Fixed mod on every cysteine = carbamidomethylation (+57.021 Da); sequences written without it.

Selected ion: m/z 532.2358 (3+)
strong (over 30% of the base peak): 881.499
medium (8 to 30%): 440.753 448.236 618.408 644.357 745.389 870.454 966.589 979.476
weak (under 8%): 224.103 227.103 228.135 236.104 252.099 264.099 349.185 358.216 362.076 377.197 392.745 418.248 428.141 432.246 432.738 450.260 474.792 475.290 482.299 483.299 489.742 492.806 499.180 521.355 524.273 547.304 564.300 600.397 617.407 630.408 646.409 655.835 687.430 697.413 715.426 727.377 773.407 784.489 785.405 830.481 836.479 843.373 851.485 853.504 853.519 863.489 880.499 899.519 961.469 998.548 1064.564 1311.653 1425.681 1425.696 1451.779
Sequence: ADS(+79.97)DGAKPEPVAMAR (high)
Bonds covered: 7 of 14 | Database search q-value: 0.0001 | Source protein: Hepatoma-derived growth factor-related protein 2 (HDGFL2, Q7Z4V5) | Position in protein: 238-252 | Species: Homo sapiens | Observed mass: 1593.686 Da
Annotated peaks: y3 377.20, b5-H3PO4 428.14, y4 448.24, b6-H3PO4 499.18, y5 547.30, y6 644.36, y13-H3PO4++ 655.84, y7 773.41, y8 870.45, y9 998.55, y14-H3PO4 1425.68

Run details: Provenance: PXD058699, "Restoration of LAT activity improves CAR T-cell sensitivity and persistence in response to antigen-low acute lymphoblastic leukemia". Origin (species): Homo sapiens. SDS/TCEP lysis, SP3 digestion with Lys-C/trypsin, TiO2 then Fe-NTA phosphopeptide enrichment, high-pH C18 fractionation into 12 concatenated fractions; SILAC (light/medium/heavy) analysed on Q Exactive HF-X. The peptides result from digestion with trypsin. Measurements were performed with Q Exactive HF-X as the instrument. Fragments with a clear isotope pattern were recalculated as singly charged ions.